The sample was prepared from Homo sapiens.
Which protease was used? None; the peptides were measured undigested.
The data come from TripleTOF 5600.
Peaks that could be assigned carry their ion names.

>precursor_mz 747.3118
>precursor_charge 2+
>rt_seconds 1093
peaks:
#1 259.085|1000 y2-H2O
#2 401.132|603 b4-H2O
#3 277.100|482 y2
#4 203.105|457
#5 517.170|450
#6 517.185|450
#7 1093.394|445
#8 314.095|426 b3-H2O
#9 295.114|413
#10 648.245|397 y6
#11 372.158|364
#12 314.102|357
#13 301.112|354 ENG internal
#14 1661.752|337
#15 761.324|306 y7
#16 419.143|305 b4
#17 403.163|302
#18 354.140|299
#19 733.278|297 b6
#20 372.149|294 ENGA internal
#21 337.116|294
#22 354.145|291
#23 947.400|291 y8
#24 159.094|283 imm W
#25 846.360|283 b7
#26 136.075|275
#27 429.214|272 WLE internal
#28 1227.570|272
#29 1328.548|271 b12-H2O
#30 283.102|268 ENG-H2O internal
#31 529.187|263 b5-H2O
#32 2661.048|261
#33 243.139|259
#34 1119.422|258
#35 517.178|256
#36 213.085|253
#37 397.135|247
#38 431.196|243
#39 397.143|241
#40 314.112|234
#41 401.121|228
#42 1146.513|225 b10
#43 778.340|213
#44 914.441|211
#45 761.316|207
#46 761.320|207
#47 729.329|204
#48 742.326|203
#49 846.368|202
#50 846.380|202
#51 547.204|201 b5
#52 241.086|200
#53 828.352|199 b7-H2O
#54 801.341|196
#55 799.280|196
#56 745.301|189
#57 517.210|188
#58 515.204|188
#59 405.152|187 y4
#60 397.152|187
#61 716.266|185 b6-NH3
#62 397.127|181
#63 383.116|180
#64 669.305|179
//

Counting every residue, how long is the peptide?
Number of residues: 13.

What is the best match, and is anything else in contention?
#1 DSESQWLENGAEE	near certain